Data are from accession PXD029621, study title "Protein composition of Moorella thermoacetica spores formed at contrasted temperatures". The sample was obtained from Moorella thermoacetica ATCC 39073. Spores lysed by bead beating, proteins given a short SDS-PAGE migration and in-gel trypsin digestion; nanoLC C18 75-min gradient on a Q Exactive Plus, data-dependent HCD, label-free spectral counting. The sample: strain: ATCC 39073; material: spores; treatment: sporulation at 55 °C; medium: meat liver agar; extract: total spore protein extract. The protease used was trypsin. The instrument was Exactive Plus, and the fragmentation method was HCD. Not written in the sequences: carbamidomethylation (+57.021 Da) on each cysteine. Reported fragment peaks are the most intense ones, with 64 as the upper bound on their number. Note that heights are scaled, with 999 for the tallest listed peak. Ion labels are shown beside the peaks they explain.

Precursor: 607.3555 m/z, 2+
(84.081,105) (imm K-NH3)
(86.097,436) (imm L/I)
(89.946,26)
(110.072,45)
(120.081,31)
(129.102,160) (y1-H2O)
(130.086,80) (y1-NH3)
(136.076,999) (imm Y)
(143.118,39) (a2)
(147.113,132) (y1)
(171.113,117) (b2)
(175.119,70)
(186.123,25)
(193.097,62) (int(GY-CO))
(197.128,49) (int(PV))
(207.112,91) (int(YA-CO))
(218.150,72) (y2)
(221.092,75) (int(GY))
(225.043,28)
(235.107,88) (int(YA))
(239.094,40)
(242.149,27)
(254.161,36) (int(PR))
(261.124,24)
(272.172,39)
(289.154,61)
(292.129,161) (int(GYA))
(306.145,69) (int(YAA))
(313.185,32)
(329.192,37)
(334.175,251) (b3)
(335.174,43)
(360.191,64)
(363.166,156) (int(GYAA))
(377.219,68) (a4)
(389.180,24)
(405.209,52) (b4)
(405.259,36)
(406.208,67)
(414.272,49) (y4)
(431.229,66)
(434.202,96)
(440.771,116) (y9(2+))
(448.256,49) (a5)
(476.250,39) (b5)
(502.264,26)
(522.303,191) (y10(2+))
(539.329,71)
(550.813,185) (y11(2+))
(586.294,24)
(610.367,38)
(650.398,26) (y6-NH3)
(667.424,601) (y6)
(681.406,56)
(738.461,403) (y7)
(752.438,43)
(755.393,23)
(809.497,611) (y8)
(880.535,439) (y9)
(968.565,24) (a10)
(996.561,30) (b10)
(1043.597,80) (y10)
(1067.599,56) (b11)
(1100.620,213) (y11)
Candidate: IGYAAAPRPVAK [99%]
Elemental formula: C56H92N16O14; Monoisotopic mass: 1212.6979 Da; Precursor mass error: -1.2 ppm; Bonds covered: 9 of 11; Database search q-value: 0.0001; Order taken from the database: P7-R8, P9-V10